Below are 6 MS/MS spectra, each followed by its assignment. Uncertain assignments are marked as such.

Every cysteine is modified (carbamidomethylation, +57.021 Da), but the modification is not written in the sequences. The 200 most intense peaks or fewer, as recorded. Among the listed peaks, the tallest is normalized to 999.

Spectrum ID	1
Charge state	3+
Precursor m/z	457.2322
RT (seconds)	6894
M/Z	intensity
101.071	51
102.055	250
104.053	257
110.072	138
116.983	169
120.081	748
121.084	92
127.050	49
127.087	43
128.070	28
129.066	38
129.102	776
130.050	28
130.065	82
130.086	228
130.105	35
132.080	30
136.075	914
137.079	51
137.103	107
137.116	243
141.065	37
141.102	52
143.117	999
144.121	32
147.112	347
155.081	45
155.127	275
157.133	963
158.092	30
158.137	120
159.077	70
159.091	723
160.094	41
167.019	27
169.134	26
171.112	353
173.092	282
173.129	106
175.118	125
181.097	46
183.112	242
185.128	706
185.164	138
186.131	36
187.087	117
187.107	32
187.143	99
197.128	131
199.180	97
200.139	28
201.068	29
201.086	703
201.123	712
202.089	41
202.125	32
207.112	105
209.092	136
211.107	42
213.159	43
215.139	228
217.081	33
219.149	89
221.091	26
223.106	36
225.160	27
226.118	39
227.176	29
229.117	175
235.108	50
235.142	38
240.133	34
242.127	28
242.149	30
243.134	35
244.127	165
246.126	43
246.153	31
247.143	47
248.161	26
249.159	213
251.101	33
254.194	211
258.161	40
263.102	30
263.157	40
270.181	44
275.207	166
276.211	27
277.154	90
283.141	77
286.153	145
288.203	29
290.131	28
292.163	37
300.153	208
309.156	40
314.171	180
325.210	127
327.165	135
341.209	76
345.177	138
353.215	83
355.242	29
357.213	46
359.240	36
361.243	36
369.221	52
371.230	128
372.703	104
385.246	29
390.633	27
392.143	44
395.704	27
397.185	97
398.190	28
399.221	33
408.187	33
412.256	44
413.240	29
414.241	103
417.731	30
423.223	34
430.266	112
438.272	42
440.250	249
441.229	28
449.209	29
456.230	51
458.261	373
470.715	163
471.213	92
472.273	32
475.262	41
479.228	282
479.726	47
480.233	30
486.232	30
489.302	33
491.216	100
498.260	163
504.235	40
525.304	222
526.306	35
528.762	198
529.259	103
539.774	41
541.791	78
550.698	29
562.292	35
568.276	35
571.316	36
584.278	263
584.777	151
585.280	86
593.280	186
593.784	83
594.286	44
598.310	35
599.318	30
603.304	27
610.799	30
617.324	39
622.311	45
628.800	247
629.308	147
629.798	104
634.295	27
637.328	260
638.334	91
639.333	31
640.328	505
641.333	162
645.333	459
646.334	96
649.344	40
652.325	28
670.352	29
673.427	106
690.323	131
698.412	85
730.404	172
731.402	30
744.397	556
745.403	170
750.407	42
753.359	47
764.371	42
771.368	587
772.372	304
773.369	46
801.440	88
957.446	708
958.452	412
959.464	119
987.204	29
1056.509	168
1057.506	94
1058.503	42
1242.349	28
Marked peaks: 157.13 a2, 136.08 immonium Y, 129.10 y1-H2O, 159.09 immonium W, 957.45 y7, 185.13 b2, 771.37 y6, 640.33 y5, 958.45 y7 13C, 147.11 y1, 772.37 y6 13C, 479.23 y7++, 584.28 y9-H2O++, 104.05 immonium M, 102.06 immonium E, 628.80 y10++, 130.09 y1-NH3, 525.30 y4, 300.15 int. AEV, 528.76 y8++, 593.28 y9++, 314.17 b3, 1056.51 y8, 275.21 y2, 470.72 y7-NH3++, 641.33 y5 13C, 584.78 y9-H2O++ 13C, 158.14 a2 13C, 529.26 y8++ 13C, 1057.51 y8 13C, 471.21 y7-NH3++ 13C, 585.28 y9-H2O++ 13C2, 593.78 y9++ 13C, 137.08 immonium Y 13C, 753.36 y6-H2O, 479.73 y7++ 13C, 773.37 y6 13C2, 622.31 y5-H2O, 594.29 y9++ 13C2, 1058.50 y8 13C2, 438.27 y3, 160.09 immonium W 13C, 263.16 y4++, 186.13 b2 13C, 526.31 y4 13C, 480.23 y7++ 13C2, 486.23 int. AEVW, 385.25 a4, 413.24 b4, 276.21 y2 13C
Top hit: LAEVWMDSYKK (0.99)
Mods: none | Molecular formula: C63H96N14O18S | Cleavages seen: 10 of 10 | Taxon: Homo sapiens | Order taken from the database: none

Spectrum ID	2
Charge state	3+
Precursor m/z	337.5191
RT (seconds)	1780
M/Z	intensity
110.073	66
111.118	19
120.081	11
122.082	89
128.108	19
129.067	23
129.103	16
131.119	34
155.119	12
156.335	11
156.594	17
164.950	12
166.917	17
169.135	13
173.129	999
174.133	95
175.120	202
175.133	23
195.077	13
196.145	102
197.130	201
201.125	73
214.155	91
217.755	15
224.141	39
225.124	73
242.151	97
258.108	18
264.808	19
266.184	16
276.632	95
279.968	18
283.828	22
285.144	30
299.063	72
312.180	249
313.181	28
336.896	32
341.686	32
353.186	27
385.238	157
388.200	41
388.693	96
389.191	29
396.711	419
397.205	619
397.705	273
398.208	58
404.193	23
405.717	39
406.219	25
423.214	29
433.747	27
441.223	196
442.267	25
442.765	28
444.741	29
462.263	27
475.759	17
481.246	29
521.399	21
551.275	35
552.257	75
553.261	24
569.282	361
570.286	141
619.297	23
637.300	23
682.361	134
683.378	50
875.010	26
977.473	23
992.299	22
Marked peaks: 173.13 a2, 397.21 y6-NH3++, 396.71 y6-H2O++, 569.28 y4, 397.71 y6-NH3++ 13C, 312.18 y2, 175.12 y1, 441.22 y3, 570.29 y4 13C, 682.36 y5, 242.15 int. LQ, 276.63 y4-NH3++, 174.13 a2 13C, 214.16 int. LQ-CO, 552.26 y4-NH3, 201.13 b2, 110.07 immonium H, 398.21 y6-NH3++ 13C2, 405.72 y6++, 551.28 y4-H2O, 341.69 y5++, 285.14 y4++, 423.21 y3-H2O, 313.18 y2 13C, 462.26 y7++, 442.27 b4, 406.22 y6++ 13C, 553.26 y4-NH3 13C, 258.11 int. QE, 156.59 y2++
Top hit: SLQLQEHR (0.99)
Mods: none | Molecular formula: C42H71N15O14 | Cleavages seen: 7 of 7 | Taxon: Homo sapiens | Order taken from the database: none

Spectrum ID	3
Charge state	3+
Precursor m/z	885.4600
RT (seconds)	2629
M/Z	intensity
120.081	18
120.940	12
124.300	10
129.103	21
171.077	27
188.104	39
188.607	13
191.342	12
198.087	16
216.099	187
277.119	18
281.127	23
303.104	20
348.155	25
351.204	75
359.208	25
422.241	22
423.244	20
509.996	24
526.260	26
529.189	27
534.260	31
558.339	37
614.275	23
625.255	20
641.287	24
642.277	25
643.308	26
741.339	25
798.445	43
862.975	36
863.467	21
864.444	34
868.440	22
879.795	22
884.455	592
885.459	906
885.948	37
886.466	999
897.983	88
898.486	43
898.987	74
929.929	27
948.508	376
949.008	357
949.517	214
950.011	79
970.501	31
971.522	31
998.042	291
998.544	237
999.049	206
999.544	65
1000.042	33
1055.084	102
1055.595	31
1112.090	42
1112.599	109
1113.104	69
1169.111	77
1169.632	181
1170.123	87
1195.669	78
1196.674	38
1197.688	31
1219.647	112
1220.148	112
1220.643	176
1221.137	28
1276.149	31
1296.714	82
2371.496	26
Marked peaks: 948.51 y17++, 949.01 y17++ 13C, 998.04 y18++, 998.54 y18++ 13C, 949.52 y17++ 13C2, 999.05 y18++ 13C2, 216.10 b2, 1220.64 y22++ 13C2, 1220.15 y22++ 13C, 1219.65 y22++, 1112.60 y20++ 13C, 897.98 y16++, 1296.71 y11, 950.01 y17++ 13C3, 1195.67 y10, 1169.11 y21++, 898.99 y16++ 13C2, 1113.10 y20++ 13C2, 999.54 y18++ 13C3, 898.49 y16++ 13C, 1112.09 y20++, 188.10 a2, 1196.67 y10 13C, 558.34 y5, 1197.69 y10 13C2, 1221.14 y22++ 13C3, 529.19 b5-NH3, 642.28 b6-NH3, 359.21 y3, 741.34 b7-NH3, 641.29 b6-H2O, 198.09 b2-H2O
Top hit: NTTNDLVTAEAQVTPKPWEAKPSR at M+1 (0.90)
Mods: none | Molecular formula: C115H185N33O39 | Cleavages seen: 10 of 23 | Taxon: Homo sapiens | Order taken from the database: N1-T2, D5-L6, A9-V13, P15-E19, A20-K21, P22-R24

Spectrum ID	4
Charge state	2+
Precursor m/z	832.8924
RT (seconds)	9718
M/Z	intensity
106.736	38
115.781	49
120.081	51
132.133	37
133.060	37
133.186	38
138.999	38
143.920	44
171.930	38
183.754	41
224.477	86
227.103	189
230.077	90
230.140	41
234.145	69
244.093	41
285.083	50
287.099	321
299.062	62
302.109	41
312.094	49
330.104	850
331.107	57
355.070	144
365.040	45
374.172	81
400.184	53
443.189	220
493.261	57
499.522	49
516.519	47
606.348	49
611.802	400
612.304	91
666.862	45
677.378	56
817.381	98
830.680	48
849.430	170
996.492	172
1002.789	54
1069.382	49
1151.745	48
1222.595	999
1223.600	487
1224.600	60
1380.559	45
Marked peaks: 1222.60 y12, 330.10 b3, 1223.60 y12 13C, 611.80 y12++, 443.19 b4, 227.10 int. PE, 996.49 y10, 849.43 y9, 612.30 y12++ 13C, 374.17 int. PEF, 234.15 y2, 1224.60 y12 13C2, 331.11 b3 13C, 493.26 y5, 677.38 y7, 120.08 immonium F, 312.09 b3-H2O, 606.35 y6, 302.11 a3, 244.09 int. GDA
Top hit: (+43.01)-N(+0.98)GNLPEFGDAISTASK (0.75) / (+43.01)-NGN(+0.98)LPEFGDAISTASK (0.25)
Taxon: Homo sapiens

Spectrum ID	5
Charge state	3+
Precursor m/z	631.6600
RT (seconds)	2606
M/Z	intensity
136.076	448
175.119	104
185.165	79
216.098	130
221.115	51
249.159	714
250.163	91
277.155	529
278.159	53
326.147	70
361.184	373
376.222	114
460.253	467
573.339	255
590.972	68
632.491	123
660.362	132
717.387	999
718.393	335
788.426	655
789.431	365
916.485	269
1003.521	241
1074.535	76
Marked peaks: 717.39 y7, 249.16 a2, 788.43 y8, 277.16 b2, 460.25 y4, 136.08 immonium Y, 361.18 y3, 789.43 y8 13C, 718.39 y7 13C, 916.49 y9, 573.34 y5, 1003.52 y10, 660.36 y6, 216.10 int. SQ, 376.22 b3, 175.12 y1, 250.16 a2 13C, 1074.54 y11, 278.16 b2 13C
Top hit: YIVLN(+0.98)SQASQAGSLVGER (0.65) / YIVLNSQ(+0.98)ASQAGSLVGER (0.30)
Taxon: Homo sapiens

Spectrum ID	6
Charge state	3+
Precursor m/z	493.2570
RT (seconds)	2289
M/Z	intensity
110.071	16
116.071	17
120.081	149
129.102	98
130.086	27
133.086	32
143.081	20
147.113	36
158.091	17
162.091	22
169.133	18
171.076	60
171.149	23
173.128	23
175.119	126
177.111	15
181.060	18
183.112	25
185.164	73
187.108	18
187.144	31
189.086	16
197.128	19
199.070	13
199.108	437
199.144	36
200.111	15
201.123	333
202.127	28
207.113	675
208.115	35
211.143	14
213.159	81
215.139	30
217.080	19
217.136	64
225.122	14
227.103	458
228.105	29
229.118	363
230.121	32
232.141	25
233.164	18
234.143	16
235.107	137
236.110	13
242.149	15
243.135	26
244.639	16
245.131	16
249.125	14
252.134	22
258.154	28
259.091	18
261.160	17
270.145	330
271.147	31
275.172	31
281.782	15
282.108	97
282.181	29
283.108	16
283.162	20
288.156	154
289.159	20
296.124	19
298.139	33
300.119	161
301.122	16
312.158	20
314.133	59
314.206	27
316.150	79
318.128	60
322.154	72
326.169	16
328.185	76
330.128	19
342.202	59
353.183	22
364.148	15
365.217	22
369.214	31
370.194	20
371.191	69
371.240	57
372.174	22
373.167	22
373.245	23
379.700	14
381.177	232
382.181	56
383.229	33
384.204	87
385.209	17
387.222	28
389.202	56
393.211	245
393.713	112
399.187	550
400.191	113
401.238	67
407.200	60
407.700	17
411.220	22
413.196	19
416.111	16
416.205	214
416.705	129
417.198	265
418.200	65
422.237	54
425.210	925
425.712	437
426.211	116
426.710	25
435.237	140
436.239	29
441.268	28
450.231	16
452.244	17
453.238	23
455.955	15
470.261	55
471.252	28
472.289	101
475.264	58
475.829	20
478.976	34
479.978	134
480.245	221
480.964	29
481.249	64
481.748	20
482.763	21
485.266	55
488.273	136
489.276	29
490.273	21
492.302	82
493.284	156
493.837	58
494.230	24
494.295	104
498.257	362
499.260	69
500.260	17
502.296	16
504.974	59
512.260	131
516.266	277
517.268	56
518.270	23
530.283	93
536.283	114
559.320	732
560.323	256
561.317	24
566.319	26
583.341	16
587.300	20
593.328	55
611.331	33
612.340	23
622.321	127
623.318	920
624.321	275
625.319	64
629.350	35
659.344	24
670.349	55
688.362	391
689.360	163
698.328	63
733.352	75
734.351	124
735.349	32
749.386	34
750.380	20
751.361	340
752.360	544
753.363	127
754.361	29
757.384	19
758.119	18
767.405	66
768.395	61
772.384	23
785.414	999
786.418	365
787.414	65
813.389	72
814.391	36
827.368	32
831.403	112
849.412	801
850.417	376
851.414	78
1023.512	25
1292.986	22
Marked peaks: 785.41 y7-CH4SO, 425.21 y7++, 623.32 y5, 849.41 y7, 559.32 y5-CH4SO, 399.19 b4-H2O, 752.36 y6, 227.10 int. PE, 199.11 int. PE-CO, 425.71 y7++ 13C, 688.36 y6-CH4SO, 850.42 y7 13C, 786.42 y7-CH4SO 13C, 229.12 b2, 498.26 b5-H2O, 201.12 a2, 516.27 b5, 624.32 y5 13C, 417.20 b4, 560.32 y5-CH4SO 13C, 393.21 y7-CH4SO++, 416.21 y7-H2O++, 689.36 y6-CH4SO 13C, 300.12 int. EST-H2O, 288.16 a3, 435.24 y3, 488.27 a5, 416.71 y7-H2O++ 13C, 753.36 y6 13C, 175.12 y1, 734.35 y6-H2O, 426.21 y7++ 13C2, 536.28 y4, 400.19 b4-H2O 13C, 831.40 y7-H2O, 393.71 y7-CH4SO++ 13C, 472.29 y4-CH4SO, 213.16 int. VI, 316.15 b3, 851.41 y7 13C2, 185.16 int. VI-CO, 322.15 y2, 499.26 b5-H2O 13C, 401.24 int. STVI, 418.20 b4 13C, 787.41 y7-CH4SO 13C2, 625.32 y5 13C2, 318.13 int. EST, 171.08 int. ST-H2O, 314.13 int. PES, 371.24 y3-CH4SO, 389.20 a4, 517.27 b5 13C, 629.35 b6, 298.14 b3-H2O, 735.35 y6-H2O 13C, 230.12 b2 13C, 187.14 int. TI-CO, 215.14 int. TI, 436.24 y3 13C, 754.36 y6 13C2, 489.28 a5 13C, 228.11 int. PE 13C, 258.15 y2-CH4SO, 202.13 a2 13C, 314.21 int. TVI, 426.71 y7++ 13C3, 518.27 b5 13C2, 289.16 a3 13C, 217.08 int. ES, 197.13 int. TI-H2O, 296.12 int. PES-H2O, 158.09 y1-NH3, 500.26 b5-H2O 13C2, 301.12 int. EST-H2O 13C, 189.09 int. ST, 200.11 int. PE-CO 13C, 211.14 int. IP, 199.07 int. ES-H2O
Top hit: VESTVIPESTIM(+15.99)R (0.99)
Mods: oxidation on M12 | Molecular formula: C62H108N16O23S | Cleavages seen: 11 of 12 | Taxon: Homo sapiens | Order taken from the database: V1-E2

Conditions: Organism of origin: Homo sapiens. Digested with trypsin. Fragmentation was carried out by HCD.